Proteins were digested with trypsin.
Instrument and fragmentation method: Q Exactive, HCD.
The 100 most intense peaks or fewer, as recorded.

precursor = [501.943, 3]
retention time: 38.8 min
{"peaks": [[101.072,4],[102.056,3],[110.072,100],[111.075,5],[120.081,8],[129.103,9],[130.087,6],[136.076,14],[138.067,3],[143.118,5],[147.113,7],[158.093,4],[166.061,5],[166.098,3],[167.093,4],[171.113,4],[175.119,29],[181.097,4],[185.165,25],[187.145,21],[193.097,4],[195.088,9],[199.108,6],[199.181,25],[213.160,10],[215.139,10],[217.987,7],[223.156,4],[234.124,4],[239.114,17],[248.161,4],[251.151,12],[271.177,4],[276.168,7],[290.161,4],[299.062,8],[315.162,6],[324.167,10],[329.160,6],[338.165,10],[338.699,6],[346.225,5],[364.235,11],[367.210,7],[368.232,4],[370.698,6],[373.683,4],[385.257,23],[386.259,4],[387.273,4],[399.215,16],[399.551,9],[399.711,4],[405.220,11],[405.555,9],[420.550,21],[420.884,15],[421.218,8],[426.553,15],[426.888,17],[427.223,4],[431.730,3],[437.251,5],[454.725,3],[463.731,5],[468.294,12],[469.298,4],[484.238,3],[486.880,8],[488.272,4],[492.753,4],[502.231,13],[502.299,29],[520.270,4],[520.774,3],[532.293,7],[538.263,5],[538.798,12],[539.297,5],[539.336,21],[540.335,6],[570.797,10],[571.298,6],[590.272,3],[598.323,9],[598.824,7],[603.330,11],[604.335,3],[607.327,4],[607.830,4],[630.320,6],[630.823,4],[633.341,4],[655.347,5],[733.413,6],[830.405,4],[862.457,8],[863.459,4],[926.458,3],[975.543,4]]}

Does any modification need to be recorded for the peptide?
Yes, it bears oxidation on M10.

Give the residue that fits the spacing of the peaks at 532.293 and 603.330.
Taking the difference yields 71.037, in agreement with alanine (A), residue mass 71.037.

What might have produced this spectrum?
LLHTLEGHAM(ox)PIR (confidence 99%)

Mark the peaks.
102.056 imm E, 110.072 imm H, 111.075 imm H isotope, 158.093 y1-NH3, 175.119 y1, 199.181 a2, 271.177 y2-NH3, 338.699 y6-CH4SO++, 346.225 b3-H2O, 364.235 b3, 368.232 y3-NH3, 370.698 y6++, 385.257 y3, 386.259 y3 isotope, 426.553 y11+++, 426.888 y11+++ isotope, 427.223 y11+++ 2nd isotope, 431.730 y8-CH4SO++, 454.725 y8-H2O++, 463.731 y8++, 468.294 y4-CH4SO, 469.298 y4-CH4SO isotope, 488.272 y9-CH4SO++, 520.270 y9++, 520.774 y9++ isotope, 532.293 y4, 538.798 y10-CH4SO++, 539.297 y10-CH4SO++ isotope, 570.797 y10++, 571.298 y10++ isotope, 603.330 y5, 604.335 y5 isotope, 630.320 y11-H2O++, 630.823 y11-H2O++ isotope, 733.413 y7-CH4SO, 862.457 y8-CH4SO, 863.459 y8-CH4SO isotope, 926.458 y8, 975.543 y9-CH4SO